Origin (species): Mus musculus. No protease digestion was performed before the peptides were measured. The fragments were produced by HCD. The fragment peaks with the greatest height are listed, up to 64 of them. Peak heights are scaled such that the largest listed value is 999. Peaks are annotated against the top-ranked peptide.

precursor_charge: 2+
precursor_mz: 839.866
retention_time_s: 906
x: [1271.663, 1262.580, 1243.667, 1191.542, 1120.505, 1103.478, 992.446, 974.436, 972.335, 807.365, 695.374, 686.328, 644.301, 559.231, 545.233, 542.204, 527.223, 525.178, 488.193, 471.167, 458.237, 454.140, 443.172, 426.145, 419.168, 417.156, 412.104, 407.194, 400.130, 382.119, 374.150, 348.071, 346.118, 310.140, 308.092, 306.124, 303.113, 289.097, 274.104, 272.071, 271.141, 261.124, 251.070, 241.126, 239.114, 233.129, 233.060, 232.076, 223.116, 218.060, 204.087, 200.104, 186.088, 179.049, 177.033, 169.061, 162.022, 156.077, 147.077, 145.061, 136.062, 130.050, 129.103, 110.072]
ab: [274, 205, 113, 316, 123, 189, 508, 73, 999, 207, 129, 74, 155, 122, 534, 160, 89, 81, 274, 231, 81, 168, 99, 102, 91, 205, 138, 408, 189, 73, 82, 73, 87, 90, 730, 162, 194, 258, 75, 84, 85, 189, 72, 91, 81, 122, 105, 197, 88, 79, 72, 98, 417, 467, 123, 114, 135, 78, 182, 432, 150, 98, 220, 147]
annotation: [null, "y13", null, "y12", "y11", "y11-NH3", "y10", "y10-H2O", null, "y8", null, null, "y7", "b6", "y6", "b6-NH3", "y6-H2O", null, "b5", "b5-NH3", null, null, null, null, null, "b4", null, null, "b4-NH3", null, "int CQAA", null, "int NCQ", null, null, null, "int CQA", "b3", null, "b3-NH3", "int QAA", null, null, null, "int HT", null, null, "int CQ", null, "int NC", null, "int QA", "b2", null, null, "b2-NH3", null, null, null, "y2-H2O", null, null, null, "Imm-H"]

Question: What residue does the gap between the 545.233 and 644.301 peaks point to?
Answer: The difference is 99.068, which corresponds to valine (V), residue mass 99.068.

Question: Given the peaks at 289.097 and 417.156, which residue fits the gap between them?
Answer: The interval measures 128.059 and matches glutamine (Q), residue mass 128.059.

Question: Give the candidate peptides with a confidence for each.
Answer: ANCQAAQGQYVHTGSSG
Estimated probability: 99%

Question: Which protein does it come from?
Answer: Fructose-bisphosphate aldolase B (Aldob, Q91Y97), residues 334 to 350.

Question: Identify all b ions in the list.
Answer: b2, b3, b4, b5 and b6.